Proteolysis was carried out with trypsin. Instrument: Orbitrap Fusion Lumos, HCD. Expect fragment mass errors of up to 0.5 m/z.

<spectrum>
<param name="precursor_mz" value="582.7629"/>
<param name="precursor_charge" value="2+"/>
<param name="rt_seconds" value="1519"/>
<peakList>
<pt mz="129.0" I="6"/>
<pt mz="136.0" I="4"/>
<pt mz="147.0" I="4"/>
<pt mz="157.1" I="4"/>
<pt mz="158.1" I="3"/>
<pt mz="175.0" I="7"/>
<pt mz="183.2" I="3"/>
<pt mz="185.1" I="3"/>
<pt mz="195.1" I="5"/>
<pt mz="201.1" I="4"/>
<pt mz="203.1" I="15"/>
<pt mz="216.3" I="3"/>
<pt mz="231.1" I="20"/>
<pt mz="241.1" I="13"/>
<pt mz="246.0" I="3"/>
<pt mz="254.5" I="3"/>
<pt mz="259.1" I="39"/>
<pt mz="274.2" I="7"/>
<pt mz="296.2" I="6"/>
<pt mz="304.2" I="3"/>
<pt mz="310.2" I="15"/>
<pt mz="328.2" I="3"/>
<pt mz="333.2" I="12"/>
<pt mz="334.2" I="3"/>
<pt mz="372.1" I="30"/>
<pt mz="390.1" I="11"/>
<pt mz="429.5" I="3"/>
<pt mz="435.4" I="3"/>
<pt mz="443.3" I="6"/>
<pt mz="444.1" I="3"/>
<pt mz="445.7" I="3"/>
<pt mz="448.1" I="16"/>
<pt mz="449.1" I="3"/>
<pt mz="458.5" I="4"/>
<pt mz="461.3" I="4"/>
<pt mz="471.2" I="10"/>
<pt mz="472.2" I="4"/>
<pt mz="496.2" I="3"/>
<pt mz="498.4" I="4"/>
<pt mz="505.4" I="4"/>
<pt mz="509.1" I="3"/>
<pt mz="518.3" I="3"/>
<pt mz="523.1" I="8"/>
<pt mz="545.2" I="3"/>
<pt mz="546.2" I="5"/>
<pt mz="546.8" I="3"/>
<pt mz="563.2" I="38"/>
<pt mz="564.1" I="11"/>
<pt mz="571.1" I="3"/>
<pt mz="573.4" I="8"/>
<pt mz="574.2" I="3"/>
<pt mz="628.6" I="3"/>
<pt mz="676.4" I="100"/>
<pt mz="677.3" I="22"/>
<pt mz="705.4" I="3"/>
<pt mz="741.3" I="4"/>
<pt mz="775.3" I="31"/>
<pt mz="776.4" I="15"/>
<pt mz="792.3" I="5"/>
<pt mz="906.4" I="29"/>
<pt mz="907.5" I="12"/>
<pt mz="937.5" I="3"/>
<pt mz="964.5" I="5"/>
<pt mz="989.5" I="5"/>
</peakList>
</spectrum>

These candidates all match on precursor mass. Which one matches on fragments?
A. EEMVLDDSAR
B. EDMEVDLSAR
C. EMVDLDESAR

A, i.e. EEMVLDDSAR. Count the b and y ions that match: 11 for A, 5 for B and 4 for C.

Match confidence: very strong, 99%
Fragment ions: 157.1 is y1-H2O+ | 175.0 is y1+ | 231.1 is a2+ | 241.1 is b2-H2O+ | 246.0 is y2+ | 259.1 is b2+ | 333.2 is y3+ | 372.1 is b3-H2O+ | 390.1 is b3+ | 448.1 is y4+ | 449.1 is y4+ isotope | 461.3 is a4+ | 471.2 is b4-H2O+ | 472.2 is b4-H2O+ isotope | 545.2 is y5-H2O+ | 546.2 is y5-NH3+ | 563.2 is y5+ | 564.1 is y5+ isotope | 676.4 is y6+ | 677.3 is y6+ isotope | 775.3 is y7+ | 776.4 is y7+ isotope | 906.4 is y8+ | 907.5 is y8+ isotope